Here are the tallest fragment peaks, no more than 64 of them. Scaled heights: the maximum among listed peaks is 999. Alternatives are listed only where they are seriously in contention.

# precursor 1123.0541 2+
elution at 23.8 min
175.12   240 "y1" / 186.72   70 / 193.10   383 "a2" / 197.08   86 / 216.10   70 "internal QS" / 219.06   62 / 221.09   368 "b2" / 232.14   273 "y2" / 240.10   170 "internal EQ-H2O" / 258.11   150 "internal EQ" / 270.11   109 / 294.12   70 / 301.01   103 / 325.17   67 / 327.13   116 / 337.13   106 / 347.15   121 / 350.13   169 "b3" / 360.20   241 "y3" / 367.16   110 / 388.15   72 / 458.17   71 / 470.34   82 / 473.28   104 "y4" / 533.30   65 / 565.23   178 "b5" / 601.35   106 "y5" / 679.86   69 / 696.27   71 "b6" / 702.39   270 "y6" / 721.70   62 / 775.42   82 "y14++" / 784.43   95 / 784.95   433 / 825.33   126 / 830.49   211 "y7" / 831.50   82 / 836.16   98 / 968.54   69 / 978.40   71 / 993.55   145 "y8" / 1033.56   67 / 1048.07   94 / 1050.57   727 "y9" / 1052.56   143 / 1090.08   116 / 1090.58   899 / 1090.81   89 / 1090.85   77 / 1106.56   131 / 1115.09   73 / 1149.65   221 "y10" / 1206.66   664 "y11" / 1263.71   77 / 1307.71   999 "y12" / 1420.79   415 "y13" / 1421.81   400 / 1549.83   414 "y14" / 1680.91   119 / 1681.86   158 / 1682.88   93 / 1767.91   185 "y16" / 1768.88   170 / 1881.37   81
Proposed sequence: GYEQSMEITGVGYKTQIQGR
Conf.: near certain, 99%
Modifications: none; Elemental formula: C96H153N27O33S; Theoretical neutral mass: 2244.0845 Da; Backbone bonds with an ion: 18 of 19; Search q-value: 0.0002; Neutral mass: 2244.094 Da

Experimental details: The biological material was derived from Nitrospira moscoviensis. The sample: strain: M-1; genome: NZ_CP011801.1; material: cells; medium: NOB mineral salts medium with nitrite; setting: membrane bioreactor, steady state; extract: membrane protein fraction (DDM solubilised). The digesting enzyme was trypsin. Spectra from Q Exactive.